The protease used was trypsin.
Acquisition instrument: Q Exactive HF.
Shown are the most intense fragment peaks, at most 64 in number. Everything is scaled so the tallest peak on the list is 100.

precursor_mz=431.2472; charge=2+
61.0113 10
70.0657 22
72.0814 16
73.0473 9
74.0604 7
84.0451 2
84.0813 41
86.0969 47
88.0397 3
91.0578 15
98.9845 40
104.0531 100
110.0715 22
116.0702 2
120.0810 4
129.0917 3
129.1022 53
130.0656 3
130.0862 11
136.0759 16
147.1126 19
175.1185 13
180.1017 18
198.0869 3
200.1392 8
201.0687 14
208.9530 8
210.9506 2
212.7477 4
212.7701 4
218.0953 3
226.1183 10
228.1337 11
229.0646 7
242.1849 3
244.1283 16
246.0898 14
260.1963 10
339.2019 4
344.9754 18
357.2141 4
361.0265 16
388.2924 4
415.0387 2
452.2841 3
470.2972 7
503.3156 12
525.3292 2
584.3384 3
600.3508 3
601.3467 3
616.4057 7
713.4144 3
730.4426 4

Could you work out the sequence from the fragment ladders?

The uncharged mass of the precursor at m/z 431.2472 (2+) is 860.480 Da.

Stepping through the y ions from the C-terminus, beginning from water plus a proton (19.018):
y1 147.1126: +128.0948 = K
y2 260.1963: +113.0837 = L/I
y3 388.2924: +128.0961 = K
y4 503.3156: +115.0232 = D
y5 616.4057: +113.0901 = L/I
y6 730.4426: +114.0369 = N
Step from the last y ion to MH+: 131.04 = M

The peptide assignment is MNLDKLK, for which the calculated mass is 860.479 Da. The masses do not tell L from I, so that choice is not read from the ladders.

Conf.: 99%
Fragment assignments:
| m/z | ion |
|---|---|
| 84.08 | imm(K-NH3) |
| 86.10 | imm(L/I) |
| 88.04 | imm(D) |
| 104.05 | imm(M) |
| 129.10 | y1-H2O |
| 130.09 | y1-NH3 |
| 147.11 | y1 |
| 218.10 | a2 |
| 229.06 | b2-NH3 |
| 242.18 | y2-H2O |
| 246.09 | b2 |
| 260.20 | y2 |
| 357.21 | y6-NH3++ |
| 388.29 | y3 |
| 470.30 | internal-LDKL |
| 503.32 | y4 |
| 616.41 | y5 |
| 713.41 | y6-NH3 |
| 730.44 | y6 |